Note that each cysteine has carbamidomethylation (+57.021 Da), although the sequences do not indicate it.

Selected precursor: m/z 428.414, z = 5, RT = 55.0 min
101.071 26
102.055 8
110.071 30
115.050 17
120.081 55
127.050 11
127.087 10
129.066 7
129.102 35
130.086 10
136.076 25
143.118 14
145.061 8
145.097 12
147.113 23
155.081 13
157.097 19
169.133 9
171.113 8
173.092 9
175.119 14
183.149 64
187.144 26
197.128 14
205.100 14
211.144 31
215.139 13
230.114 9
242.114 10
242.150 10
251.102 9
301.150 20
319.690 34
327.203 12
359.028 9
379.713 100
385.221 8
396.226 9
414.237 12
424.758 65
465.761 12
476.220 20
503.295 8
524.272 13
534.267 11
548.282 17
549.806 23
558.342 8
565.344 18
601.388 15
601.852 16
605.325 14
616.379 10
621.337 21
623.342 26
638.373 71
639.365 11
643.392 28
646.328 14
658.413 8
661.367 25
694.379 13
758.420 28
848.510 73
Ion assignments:
101.071: Q immonium
102.055: E immonium
110.071: H immonium
115.050: b2
120.081: F immonium
129.102: y1-H2O
130.086: y1-NH3
136.076: Y immonium
147.113: y1
465.761: y8++
549.806: y10++
565.344: y5
605.325: y11-NH3++
First choice: GGDYRESFQPAHIDPAHLK
Probability: 0.90
Formula: C95H140N28O29
Share of listed intensity explained: 22%
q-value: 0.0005
Measured neutral mass: 2137.034 Da

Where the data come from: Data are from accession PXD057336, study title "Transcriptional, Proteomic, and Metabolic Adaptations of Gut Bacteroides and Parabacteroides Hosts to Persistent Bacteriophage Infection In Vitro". The digest was prepared with trypsin. Precursors were fragmented using HCD; instrument: Orbitrap Exploris 480.